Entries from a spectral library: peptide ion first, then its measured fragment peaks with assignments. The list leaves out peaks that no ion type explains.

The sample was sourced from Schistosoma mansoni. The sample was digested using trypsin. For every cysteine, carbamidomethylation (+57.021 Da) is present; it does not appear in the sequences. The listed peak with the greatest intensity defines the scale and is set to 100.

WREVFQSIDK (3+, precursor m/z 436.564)
101.071 14 imm Q
112.087 2 imm R-NH3
120.081 100 imm F
129.102 42 y1-H2O
130.087 22 y1-NH3
147.113 39 y1
159.092 6 imm W
173.129 9 internal SI-CO
183.113 3 internal SI-H2O
201.123 11 internal SI
216.099 2 internal QS
229.119 5 internal EV
244.130 6 y2-H2O
262.140 39 y2
276.134 2 internal FQ
326.162 4 b2-NH3
343.188 6 b2
375.225 9 y3
444.237 6 a3
455.203 3 b3-NH3
462.256 29 y4
472.230 31 b3
532.289 4 internal REVF
543.304 32 a4
554.277 8 b4-NH3
571.299 52 b4
573.288 31 y5-NH3
590.312 5 y5
690.372 14 a5
718.366 21 b5
737.386 3 y6
ID confidence: 99%

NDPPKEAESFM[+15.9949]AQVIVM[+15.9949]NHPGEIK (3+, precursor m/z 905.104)
202.082 11 a2
230.077 21 b2
260.196 15 y2
284.124 15 internal PGE
299.169 5 internal AQV
323.207 16 internal PPK
327.130 13 b3
347.138 6 internal M[+15.9949]AQ
397.208 11 internal PGEI
446.259 7 y4
523.289 8 internal PPKEA
543.314 100 y5
652.331 21 internal PPKEAE
662.354 6 y6-H2O
680.377 13 y6
731.330 5 b13++
794.415 14 y7
877.450 25 y8-CH4SO
924.429 5 y8-NH3
941.453 32 y8
950.419 14 b9-H2O
968.430 7 b9
976.522 46 y9-CH4SO
1023.487 7 y9-NH3
1040.516 81 y9
1081.506 5 y19++
1089.606 54 y10-CH4SO
1098.476 5 b10-NH3
1115.492 8 b10
1153.607 60 y10
1252.670 25 y11
1262.529 15 b11
1333.578 9 b12
1451.760 5 y13
ID confidence: 99%

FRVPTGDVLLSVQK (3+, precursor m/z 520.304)
120.081 10 imm F
129.102 13 y1-H2O
130.086 3 y1-NH3
147.113 5 y1
159.113 3 internal SV-CO
173.056 2 internal GD
173.129 4 internal LS-CO
187.108 4 internal SV
199.181 4 internal LL-CO
201.123 3 internal LS
227.175 1 internal LL
228.134 4 internal VQ
257.161 7 y2-H2O
258.145 10 y2-NH3
275.172 9 y2
287.150 4 b2-NH3
296.197 2 internal LLS-H2O
304.177 3 b2
314.207 1 internal LLS
315.166 2 internal SVQ
371.156 3 internal PTGD
374.240 5 y3
403.245 6 b3
461.272 23 y4
470.225 2 internal PTGDV
556.345 1 y5-H2O
574.357 25 y5
601.345 3 b5
658.367 3 b6
687.439 19 y6
773.394 100 b7
844.466 1 a8
872.462 25 b8
957.554 4 a9
985.546 6 b9
ID confidence: 99%